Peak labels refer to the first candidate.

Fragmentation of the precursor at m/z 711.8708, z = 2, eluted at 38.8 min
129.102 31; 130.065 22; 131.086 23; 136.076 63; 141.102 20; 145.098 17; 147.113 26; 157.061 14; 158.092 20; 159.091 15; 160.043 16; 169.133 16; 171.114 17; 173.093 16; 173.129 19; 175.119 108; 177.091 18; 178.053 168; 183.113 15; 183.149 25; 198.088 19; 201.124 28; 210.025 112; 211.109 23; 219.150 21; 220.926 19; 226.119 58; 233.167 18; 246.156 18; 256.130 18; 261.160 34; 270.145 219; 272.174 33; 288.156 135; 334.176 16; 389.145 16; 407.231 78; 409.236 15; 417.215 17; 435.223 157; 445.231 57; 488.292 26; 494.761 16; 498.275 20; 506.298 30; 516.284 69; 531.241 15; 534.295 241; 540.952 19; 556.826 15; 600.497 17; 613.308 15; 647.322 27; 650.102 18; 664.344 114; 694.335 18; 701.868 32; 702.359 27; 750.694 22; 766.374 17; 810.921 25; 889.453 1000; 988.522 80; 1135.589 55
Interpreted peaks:
m/z 175.119: y1
m/z 246.156: y2
m/z 664.344: y6
m/z 889.453: y8
m/z 445.231: y8^2
m/z 988.522: y9
m/z 494.761: y9^2
m/z 1135.589: y10
m/z 288.156: b3
m/z 435.223: b4
m/z 534.295: b5
m/z 158.092: y1-17
m/z 647.322: y6-17
m/z 157.061: b2-18
m/z 270.145: b3-18
m/z 417.215: b4-18
m/z 516.284: b5-18
m/z 407.231: a4
m/z 506.298: a5
m/z 173.129: internal-SL-28
m/z 183.113: internal-SL-18
m/z 201.124: internal-SL
m/z 226.119: internal-PQ
m/z 233.167: internal-LF-28
m/z 261.160: internal-LF
Call: SSLFVPQPSSFAR (0.99)
PTMs: none
Formula: C65H99N17O19
Theoretical neutral mass: 1421.7303 Da
Share of listed intensity explained: 71%
Protein match: Uncharacterized protein (DDB_G0275049, Q869Y3)
Protein positions: 240-252
Taxon: Dictyostelium discoideum
Order not shown by the fragments: S1-L3, P6-Q7, P8-F11

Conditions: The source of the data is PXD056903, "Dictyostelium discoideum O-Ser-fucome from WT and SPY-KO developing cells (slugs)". The sample originates from Dictyostelium discoideum. O-fucosylated proteins of Dictyostelium discoideum slugs were captured by immunoprecipitation with anti-O-Ser-fucose antibodies. Wild-type AX3 was compared with a spy knockout lacking the O-fucosyltransferase, using three biological replicates with three technical replicates each. Anti-FOS antibody bead immunoprecipitation from CHAPS lysate, elution with methylfucoside in urea, reduction, alkylation, LysC/trypsin digestion, C18 cleanup; nanoLC 75 min gradient, Q Exactive Plus, stepped HCD, top 20. Sample details: strain: AX3; genotype: wild type; treatment: immunoprecipitation with anti-O-Ser-fucose antibody; extract: anti-FOS immunoprecipitate. Digestion of the proteins employed trypsin. Precursors were fragmented using HCD; instrument: Q Exactive Plus.